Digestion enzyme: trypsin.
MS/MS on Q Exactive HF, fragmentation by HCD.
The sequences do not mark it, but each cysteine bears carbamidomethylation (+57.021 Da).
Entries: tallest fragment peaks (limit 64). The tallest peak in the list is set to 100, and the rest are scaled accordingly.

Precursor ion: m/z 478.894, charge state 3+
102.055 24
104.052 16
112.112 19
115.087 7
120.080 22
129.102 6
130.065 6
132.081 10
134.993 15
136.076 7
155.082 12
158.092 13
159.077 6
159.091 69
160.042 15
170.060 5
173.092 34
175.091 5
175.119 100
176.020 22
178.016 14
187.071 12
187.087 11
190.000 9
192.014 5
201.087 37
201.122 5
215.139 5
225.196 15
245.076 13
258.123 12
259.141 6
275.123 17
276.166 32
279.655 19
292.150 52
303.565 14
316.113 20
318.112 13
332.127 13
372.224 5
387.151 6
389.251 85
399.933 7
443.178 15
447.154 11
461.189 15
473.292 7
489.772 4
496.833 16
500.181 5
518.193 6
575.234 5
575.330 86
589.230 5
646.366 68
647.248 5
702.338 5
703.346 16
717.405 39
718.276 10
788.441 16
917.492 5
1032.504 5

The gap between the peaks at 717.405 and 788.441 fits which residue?
The separation is 71.036, consistent with alanine (A) at residue mass 71.037.

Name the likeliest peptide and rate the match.
  AEMADQ[+0.9840]AAAWLTR, very high

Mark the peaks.
mz,ion
175.12,y1
575.33,y4
389.25,y3
159.09,immonium W
646.37,y5
717.41,y6
201.09,b2
173.09,a2
276.17,y2
102.06,immonium E
316.11,ADQ[+0.9840] internal
279.66,y4-NH3(2+)
104.05,immonium M
788.44,y7
245.08,DQ[+0.9840] internal
318.11,MAD internal
332.13,b3
158.09,y1-NH3
187.07,AD internal
258.12,AW internal
447.15,EMAD internal
718.28,b7
387.15,ADQ[+0.9840]A internal
259.14,y2-NH3
518.19,b5
159.08,AD-CO internal
1032.50,y9
372.22,y3-NH3
917.49,y8
500.18,b5-H2O
215.14,LT internal